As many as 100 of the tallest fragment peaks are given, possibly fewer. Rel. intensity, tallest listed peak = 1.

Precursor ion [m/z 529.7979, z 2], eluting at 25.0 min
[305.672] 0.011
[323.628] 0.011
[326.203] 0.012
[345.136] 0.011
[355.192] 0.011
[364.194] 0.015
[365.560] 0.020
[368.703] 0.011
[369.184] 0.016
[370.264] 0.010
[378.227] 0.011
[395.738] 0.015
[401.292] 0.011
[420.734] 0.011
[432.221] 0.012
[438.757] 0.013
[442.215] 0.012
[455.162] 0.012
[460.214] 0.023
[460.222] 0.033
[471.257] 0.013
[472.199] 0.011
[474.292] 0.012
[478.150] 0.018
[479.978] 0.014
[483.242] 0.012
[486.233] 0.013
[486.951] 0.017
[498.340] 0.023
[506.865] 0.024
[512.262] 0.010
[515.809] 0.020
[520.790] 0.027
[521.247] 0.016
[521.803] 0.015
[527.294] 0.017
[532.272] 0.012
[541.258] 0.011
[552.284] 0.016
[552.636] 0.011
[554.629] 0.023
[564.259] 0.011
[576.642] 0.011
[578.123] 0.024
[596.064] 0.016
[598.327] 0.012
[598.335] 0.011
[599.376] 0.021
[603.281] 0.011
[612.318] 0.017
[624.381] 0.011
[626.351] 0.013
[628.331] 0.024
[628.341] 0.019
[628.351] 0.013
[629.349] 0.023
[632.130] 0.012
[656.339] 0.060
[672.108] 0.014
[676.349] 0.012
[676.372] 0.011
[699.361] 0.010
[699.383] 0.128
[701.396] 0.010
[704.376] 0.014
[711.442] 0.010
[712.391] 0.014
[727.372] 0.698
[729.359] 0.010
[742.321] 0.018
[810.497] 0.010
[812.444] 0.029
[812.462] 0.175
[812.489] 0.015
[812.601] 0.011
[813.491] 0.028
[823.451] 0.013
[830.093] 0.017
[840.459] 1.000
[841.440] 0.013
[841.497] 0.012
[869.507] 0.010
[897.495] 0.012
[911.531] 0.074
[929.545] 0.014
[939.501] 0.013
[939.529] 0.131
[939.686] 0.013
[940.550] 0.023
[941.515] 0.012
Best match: (ac)-SSSRPVALVT, probability 0.99
PTMs: acetylation on the N-terminus | Theoretical neutral mass: 1057.5768 Da | Mass error: +4.2 ppm | Source protein: Carbonyl reductase [NADPH] 1 (Cbr1, P48758) | Protein positions: 2-11 | Taxon: Mus musculus | Observed mass: 1057.581 Da | Residues the ladder does not order: S2-R4, P5-V6
Peak assignments: b7++ at 364.194; b8++ at 420.734; a4 at 432.221; b4 at 460.214; p-H2O++ at 520.790; y6 at 599.376; a6 at 628.341; b6 at 656.339; a7 at 699.383; b7 at 727.372; a8 at 812.462; b8 at 840.459; y9-H2O at 911.531; y9 at 929.545; b9 at 939.529

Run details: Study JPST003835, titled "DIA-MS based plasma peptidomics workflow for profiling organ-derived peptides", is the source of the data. Taxonomy: Mus musculus. Experimental condition: material: liver; extract: endogenous peptide extract. The experiment did not involve protease digestion of the sample. The experiment used timsTOF HT as its mass spectrometer.